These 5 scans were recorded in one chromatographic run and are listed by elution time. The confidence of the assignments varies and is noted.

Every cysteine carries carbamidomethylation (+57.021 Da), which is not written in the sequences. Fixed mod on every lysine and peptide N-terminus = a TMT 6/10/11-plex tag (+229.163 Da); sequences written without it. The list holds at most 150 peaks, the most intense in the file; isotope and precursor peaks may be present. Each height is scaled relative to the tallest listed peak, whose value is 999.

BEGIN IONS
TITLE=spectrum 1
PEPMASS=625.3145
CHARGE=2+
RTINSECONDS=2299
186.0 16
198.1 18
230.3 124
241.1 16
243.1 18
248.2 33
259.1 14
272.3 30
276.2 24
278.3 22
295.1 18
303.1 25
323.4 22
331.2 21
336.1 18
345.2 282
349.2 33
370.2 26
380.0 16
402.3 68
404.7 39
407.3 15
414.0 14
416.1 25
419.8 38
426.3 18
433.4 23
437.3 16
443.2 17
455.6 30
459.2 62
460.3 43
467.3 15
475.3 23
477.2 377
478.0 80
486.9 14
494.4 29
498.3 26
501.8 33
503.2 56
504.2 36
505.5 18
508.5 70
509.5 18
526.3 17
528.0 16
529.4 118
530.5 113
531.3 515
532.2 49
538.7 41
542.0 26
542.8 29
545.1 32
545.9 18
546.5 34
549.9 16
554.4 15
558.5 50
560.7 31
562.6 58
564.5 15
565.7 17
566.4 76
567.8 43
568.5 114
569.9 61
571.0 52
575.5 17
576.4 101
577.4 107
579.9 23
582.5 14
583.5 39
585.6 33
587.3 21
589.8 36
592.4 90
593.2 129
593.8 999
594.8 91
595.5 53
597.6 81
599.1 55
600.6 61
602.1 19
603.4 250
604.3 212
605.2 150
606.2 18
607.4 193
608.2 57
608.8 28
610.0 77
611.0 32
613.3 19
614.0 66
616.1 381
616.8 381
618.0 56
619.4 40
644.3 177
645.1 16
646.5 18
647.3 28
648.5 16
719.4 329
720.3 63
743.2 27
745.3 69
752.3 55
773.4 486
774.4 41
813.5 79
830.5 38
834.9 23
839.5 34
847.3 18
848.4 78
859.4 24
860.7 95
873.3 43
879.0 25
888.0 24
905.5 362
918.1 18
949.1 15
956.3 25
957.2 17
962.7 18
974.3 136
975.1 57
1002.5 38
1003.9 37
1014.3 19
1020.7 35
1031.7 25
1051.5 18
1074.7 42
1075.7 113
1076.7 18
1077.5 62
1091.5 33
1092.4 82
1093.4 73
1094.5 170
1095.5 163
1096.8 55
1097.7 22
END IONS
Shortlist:
1. DGQ[Deamidated]IESNTR, probability 0.99
PTMs: deamidation on Q3; Calculated mass: 1248.6149 Da; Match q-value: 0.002
What each peak is:
ion	m/z
b3	531.3
b5	773.4
precursor-H2O^2	616.1
y4	477.2
y8	905.5
y6	719.4
b1	345.2
b4	644.3
b7	974.3
y4-H2O^2	230.3
b8	1075.7
y7	848.4
b2	402.3
y6 M+1	720.3
y4-H2O	459.2
a3	503.2
b3 M+1	532.2
b5 M+1	774.4
y7-H2O	830.5
y2	276.2
b8 M+1	1076.7
b4 M+1	645.1

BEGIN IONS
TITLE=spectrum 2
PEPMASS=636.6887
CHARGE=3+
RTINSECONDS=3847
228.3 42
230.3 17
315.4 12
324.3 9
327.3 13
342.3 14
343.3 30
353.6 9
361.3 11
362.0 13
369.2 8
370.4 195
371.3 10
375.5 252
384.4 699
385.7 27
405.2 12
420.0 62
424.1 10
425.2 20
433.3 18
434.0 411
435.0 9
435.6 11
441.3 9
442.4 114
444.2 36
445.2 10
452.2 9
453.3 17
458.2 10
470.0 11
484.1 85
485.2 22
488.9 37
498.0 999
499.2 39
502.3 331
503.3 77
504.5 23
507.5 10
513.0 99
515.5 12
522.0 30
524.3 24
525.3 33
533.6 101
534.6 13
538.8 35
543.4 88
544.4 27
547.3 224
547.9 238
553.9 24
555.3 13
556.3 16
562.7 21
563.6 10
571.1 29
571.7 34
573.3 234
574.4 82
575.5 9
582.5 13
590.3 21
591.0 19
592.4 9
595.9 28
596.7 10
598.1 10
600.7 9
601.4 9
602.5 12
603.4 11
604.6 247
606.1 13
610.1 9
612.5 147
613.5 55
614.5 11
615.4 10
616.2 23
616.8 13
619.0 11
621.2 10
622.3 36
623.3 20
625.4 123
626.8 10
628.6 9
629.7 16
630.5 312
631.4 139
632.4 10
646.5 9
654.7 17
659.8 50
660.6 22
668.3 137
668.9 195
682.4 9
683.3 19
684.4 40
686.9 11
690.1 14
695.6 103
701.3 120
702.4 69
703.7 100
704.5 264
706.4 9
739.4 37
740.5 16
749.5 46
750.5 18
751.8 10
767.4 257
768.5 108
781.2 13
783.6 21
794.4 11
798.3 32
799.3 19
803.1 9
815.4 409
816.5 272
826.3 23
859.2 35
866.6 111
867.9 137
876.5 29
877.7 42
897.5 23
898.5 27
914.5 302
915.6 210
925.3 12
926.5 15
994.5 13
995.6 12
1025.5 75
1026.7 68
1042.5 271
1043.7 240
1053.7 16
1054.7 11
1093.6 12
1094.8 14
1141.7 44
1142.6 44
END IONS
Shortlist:
1. LTVSHVQVNQAPTQ[Deamidated]R, probability 0.95
PTMs: deamidation on Q14; Calculated mass: 1907.0428 Da; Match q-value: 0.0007
What each peak is:
ion	m/z
b7^2	498.0
b5^2	384.4
b6^2	434.0
y7	815.4
y4	502.3
b4	630.5
y8	914.5
y7 M+1	816.5
y9	1042.5
b5	767.4
b9^2	604.6
y5	573.3
b8^2	547.3
y8 M+1	915.6
b4 M+1	631.4
b14^2	867.9
b10^2	668.3
y6	701.3
b6	866.6
b5 M+1	768.5
b11^2	703.7
y9-H2O^2	513.0
b3	543.4
y5 M+1	574.4
y4 M+1	503.3
y9-NH3	1025.5
y6 M+1	702.4
b5-H2O	749.5
y10	1141.7
b3-H2O	525.3
b1	343.3
b3 M+1	544.4
y8-NH3	897.5
y14^2	783.6
b5-H2O M+1	750.5

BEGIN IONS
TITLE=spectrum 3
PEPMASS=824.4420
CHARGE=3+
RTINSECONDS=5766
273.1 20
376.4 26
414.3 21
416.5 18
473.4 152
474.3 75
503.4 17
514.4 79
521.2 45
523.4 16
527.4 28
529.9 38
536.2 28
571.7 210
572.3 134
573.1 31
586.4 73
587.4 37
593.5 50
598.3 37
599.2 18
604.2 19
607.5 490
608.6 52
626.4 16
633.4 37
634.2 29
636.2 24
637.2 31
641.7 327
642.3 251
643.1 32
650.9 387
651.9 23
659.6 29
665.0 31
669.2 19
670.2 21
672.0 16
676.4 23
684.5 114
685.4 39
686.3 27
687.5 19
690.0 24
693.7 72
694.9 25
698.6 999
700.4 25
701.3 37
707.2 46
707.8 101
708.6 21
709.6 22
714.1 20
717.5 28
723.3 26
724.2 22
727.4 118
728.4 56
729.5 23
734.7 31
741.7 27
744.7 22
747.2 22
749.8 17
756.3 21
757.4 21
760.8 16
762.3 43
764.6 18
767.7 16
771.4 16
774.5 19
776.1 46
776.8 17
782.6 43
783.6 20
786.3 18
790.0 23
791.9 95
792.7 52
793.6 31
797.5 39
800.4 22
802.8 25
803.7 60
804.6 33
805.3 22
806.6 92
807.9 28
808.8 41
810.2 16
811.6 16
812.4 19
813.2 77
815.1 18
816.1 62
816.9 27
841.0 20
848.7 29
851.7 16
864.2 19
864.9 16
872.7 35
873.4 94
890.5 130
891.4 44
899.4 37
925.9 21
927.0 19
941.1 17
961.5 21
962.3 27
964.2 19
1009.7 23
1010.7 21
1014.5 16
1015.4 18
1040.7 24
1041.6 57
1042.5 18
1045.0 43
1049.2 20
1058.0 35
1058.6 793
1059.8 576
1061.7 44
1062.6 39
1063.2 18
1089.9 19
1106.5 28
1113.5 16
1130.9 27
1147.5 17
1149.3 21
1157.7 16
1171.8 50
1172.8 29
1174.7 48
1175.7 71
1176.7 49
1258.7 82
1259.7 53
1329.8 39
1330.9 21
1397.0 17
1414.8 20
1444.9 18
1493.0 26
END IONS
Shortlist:
1. ALIAEYHDASLPANTATQISR, probability 0.99
PTMs: only the fixed ones; Calculated mass: 2470.3019 Da; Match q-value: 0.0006; Termini: one end was not made by the enzyme
What each peak is:
ion	m/z
b11-H2O^2	698.6
y10	1058.6
y10 M+1	1059.8
b9^2	607.5
b10^2	650.9
b8^2	571.7
y8 or b6	890.5
b5	727.4
b11^2	707.8
y16^2 or y8-NH3	873.4
y12	1258.7
b5 M+1	728.4
y12 M+1	1259.7
y13	1329.8
y10^2	529.9
b3	527.4
b2	414.3
y13 M+1	1330.9
y9	961.5

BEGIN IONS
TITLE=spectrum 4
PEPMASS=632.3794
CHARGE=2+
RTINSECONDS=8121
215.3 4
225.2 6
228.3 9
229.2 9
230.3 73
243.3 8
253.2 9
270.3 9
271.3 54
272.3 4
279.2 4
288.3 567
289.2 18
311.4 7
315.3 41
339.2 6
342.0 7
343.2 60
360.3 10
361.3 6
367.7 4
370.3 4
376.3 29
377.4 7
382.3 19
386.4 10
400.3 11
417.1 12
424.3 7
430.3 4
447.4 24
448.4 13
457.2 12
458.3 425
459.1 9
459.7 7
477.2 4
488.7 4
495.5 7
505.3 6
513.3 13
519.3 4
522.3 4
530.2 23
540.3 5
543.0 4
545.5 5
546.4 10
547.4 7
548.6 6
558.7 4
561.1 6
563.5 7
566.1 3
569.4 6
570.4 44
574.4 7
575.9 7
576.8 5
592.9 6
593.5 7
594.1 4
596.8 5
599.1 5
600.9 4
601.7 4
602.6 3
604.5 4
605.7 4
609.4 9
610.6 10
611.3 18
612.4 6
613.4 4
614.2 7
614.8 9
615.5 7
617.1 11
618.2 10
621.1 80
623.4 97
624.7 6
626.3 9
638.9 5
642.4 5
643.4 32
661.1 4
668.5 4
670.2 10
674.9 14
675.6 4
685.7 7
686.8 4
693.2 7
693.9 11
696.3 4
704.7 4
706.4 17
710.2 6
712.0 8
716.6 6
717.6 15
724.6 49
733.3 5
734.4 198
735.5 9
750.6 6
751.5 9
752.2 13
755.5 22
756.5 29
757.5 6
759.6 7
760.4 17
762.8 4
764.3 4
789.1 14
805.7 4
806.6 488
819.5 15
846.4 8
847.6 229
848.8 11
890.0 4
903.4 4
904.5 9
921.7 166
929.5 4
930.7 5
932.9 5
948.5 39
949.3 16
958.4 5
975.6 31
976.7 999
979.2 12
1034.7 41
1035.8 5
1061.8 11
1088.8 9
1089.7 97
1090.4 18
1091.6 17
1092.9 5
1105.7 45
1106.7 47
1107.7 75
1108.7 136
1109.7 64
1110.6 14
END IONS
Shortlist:
1. IN[Deamidated]YLLELR, probability 0.99
PTMs: deamidation on N2; Calculated mass: 1262.7437 Da; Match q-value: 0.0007
What each peak is:
ion	m/z
b6	976.7
y2	288.3
y6	806.6
b2	458.3
b5	847.6
b4	734.4
y7	921.7
precursor-H2O^2	623.4
b7	1089.7
b3	621.1
b1	343.2
y2-NH3	271.3
a1	315.3
y5	643.4
y4	530.2
b4 M+1	735.5
b2 M+1	459.1

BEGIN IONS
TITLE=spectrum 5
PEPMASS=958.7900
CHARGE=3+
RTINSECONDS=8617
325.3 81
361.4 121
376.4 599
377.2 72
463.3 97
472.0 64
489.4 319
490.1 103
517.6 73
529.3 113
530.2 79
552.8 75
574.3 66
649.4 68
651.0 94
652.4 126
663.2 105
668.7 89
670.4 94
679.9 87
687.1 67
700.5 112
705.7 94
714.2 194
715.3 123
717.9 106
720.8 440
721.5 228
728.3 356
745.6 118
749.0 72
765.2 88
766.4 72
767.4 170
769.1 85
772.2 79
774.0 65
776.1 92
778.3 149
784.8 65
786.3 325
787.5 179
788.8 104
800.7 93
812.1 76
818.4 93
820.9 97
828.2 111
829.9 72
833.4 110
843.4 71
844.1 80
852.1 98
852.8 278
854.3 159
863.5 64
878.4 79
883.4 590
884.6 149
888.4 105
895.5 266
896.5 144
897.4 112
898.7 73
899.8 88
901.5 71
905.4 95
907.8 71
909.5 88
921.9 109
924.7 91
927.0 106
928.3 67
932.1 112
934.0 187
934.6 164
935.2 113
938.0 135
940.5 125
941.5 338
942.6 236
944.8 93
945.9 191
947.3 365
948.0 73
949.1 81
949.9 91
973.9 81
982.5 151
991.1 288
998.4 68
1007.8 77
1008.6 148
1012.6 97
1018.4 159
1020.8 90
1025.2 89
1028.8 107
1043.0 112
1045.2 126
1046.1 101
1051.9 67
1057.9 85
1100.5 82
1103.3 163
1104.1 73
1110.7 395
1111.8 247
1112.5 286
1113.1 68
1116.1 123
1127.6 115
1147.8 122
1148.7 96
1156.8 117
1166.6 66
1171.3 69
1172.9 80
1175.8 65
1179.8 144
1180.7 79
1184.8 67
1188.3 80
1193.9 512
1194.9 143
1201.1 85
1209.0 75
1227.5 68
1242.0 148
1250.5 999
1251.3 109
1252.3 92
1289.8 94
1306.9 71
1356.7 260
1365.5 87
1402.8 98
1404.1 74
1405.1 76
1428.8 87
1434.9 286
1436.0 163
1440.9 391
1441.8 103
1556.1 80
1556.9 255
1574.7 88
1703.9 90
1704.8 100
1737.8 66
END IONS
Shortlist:
1. DYCTQDNTEAFEYLQN[Deamidated]YIK, probability 0.80
2. DYCTQDNTEAFEYLQ[Deamidated]NYIK, probability 0.05
What each peak is for the leading candidate:
ion	m/z
b18^2	1250.5
y1	376.4
b17^2	1193.9
y2	489.4
y5	895.5
b9	1356.7
b10^2	714.2
b13^2	934.0
y4	767.4
y6	1008.6
y5 M+1	896.5
y3	652.4
y13^2	932.1
b12 M+1	1704.8
b6	1012.6
b12	1703.9
b11	1574.7
y1 M+1	377.2
b12-H2O^2	843.4
b8	1227.5

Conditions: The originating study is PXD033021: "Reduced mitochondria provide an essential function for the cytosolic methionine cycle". The origin of the sample is Paratrimastix pyriformis. The study maps the subcellular proteome of the free-living anaerobic flagellate Paratrimastix pyriformis, which has reduced mitochondria, using LOPIT. Differential centrifugation fractions were TMT-labelled, pooled into one multiplex and split into high-pH reversed-phase fractions, to assign proteins to organelles including those of one-carbon folate metabolism. Recorded for this sample: material: cells; tmt channels: differential centrifugation subcellular fractions (LOPIT). The digest was prepared with trypsin. Instrument: Orbitrap Fusion (fragmentation by CID). Fragment m/z values are accurate only to about 0.5.